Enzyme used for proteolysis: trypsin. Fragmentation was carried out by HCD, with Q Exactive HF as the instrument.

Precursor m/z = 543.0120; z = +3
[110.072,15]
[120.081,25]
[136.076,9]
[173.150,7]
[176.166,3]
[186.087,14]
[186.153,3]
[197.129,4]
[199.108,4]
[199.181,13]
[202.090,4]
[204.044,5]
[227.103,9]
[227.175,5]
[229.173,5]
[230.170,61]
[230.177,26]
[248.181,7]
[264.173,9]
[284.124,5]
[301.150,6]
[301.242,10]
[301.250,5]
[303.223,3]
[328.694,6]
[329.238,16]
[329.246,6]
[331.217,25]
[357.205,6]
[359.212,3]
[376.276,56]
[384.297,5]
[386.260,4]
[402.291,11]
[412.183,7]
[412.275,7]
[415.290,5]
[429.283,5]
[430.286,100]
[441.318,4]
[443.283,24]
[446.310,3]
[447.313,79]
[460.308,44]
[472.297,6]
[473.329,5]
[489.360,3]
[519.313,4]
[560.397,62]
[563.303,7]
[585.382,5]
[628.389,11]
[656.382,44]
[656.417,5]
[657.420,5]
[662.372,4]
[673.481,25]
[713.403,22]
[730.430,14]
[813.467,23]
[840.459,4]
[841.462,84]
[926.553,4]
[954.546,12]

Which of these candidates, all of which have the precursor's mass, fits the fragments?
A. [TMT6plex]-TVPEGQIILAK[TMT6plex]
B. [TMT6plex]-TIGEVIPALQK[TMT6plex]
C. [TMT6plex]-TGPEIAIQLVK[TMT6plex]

A, sequence [TMT6plex]-TVPEGQIILAK[TMT6plex].

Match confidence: 99%
Explained peaks:
- 186.087: internal-GQ
- 197.129: internal-VP
- 199.108: internal-PE-CO
- 199.181: internal-II-CO
- 227.103: internal-PE
- 227.175: internal-II
- 230.170: intact tag
- 284.124: internal-PEG
- 303.223: a1
- 331.217: b1
- 376.276: y1
- 402.291: a2
- 412.183: internal-PEGQ
- 412.275: b2-H2O
- 430.286: b2
- 447.313: y2
- 560.397: y3
- 628.389: a4
- 656.382: b4
- 673.481: y4
- 713.403: b5
- 813.467: a6
- 841.462: b6
- 926.553: a7
- 954.546: b7